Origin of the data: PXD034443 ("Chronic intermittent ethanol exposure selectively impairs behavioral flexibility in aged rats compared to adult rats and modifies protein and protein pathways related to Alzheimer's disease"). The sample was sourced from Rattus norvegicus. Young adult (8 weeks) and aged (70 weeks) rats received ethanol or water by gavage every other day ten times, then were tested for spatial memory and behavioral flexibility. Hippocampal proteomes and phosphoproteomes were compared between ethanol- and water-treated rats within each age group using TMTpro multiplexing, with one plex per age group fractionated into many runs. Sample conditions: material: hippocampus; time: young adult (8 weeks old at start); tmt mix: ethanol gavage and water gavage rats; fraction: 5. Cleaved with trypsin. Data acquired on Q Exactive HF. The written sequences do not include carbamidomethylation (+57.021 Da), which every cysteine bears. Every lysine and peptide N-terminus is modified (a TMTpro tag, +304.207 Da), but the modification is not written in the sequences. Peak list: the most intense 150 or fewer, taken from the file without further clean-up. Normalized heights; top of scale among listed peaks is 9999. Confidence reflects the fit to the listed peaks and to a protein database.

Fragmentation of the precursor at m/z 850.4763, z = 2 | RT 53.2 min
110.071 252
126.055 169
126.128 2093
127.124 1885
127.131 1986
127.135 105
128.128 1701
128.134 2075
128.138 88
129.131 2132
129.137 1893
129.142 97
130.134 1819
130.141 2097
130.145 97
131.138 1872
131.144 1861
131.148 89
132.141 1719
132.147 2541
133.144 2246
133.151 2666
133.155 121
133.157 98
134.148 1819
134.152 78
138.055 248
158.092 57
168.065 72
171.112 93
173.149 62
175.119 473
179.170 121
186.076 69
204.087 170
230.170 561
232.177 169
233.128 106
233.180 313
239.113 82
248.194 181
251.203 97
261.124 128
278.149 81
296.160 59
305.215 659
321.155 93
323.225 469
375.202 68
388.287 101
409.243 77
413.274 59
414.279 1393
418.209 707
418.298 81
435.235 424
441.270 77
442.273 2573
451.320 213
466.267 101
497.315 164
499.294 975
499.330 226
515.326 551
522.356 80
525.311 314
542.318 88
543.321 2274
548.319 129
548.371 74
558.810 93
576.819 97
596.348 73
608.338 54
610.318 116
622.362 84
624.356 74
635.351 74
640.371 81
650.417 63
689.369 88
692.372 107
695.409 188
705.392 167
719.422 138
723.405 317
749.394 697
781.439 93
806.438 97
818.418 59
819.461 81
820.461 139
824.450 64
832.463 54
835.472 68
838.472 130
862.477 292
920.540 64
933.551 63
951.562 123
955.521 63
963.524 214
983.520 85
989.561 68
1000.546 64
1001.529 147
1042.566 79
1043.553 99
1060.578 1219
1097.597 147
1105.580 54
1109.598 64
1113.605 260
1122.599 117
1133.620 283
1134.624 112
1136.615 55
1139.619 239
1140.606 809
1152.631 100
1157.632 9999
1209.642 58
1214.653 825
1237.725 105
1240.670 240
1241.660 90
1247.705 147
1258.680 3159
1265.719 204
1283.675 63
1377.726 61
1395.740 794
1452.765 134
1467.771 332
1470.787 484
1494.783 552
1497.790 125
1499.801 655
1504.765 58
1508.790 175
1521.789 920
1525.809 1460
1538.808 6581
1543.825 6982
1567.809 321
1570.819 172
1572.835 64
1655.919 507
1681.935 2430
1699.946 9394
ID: HTPPTIGGSLPYR
Reliability: confident, 99%
Could also be: none
PTMs: only the fixed ones | Monoisotopic mass: 1698.9378 Da | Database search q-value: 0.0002 | Protein: Thyroid hormone responsive protein (Abi2, O35823) | Location: 222-234 | Observed mass: 1698.938 Da | Residues whose order the peaks leave open: P11-Y12
Peak annotations:
y11 1157.632
precursor 1699.946
y12 1258.680
tag reporter 133.151
b1 442.273
tag reporter 132.147
b2 543.321
tag reporter 133.144
tag reporter 129.131
tag reporter 130.141
tag reporter 126.128
tag reporter 128.134
tag reporter 127.131
tag reporter 129.137
tag reporter 127.124
tag reporter 131.138
tag reporter 131.144
tag reporter 130.134
tag reporter 134.148
tag reporter 132.141
tag reporter 128.128
a1 414.279
y10 1060.578
y11-NH3 1140.606
y3-NH3 418.209
y7 749.394
intact tag 305.215
a2 515.326
y1 175.119
y3 435.235
b2-H2O 525.311
y8 862.477
Imm-H 110.071
y12-H2O 1240.670
y11-H2O 1139.619
y9 963.524
b10 1265.719
b10-H2O 1247.705
b5-H2O 820.461
b4-H2O 719.422
b5 838.472
y4 548.319
internal PY 261.124
b6 951.562
tag reporter 133.155
y6 692.372
internal PY-CO 233.128
tag reporter 127.135
a10 1237.725
internal PPTIG 466.267
b9 1152.631
y10-NH3 1043.553
tag reporter 133.157
tag reporter 129.142
b9^2 576.819
tag reporter 130.145
internal IG 171.112
y2-NH3 321.155
tag reporter 131.148
tag reporter 128.138
b3-H2O 622.362
b3 640.371
internal TPP-H2O 278.149
y10-H2O 1042.566
tag reporter 134.152
internal PPTI 409.243
b10-H2O^2 624.356
y5 635.351
y7^2 375.202
b6-H2O 933.551
internal TPP 296.160
y1-NH3 158.092